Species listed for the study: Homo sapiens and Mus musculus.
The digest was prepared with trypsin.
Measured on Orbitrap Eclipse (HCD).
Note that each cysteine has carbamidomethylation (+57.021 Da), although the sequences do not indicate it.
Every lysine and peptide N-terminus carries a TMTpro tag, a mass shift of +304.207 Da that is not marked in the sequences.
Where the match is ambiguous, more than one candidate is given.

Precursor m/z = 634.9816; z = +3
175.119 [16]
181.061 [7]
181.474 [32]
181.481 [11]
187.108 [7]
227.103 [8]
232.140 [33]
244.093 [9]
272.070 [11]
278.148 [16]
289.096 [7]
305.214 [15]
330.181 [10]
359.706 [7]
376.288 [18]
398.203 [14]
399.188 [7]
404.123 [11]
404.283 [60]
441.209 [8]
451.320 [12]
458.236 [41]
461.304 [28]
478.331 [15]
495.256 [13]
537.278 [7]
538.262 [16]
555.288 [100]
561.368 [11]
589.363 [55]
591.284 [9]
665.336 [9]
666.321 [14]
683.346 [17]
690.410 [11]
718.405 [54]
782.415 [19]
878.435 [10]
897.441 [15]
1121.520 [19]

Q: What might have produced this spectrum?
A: VGQECQDVQPPEGR (confident, 99%)

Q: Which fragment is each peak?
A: 175.119 = y1, 232.140 = y2, 458.236 = y4, 555.288 = y5, 278.148 = y5²⁺, 683.346 = y6, 782.415 = y7, 897.441 = y8, 404.283 = b1, 461.304 = b2, 589.363 = b3, 718.405 = b4, 878.435 = b5, 1121.520 = b7, 441.209 = y4-NH3, 537.278 = y5-H2O, 538.262 = y5-NH3, 665.336 = y6-H2O, 666.321 = y6-NH3, 376.288 = a1, 561.368 = a3, 690.410 = a4, 227.103 = PE internal, 244.093 = QD internal, 289.096 = CQ internal, 404.123 = CQD internal, 305.214 = tag ion

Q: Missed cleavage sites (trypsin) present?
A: It has none.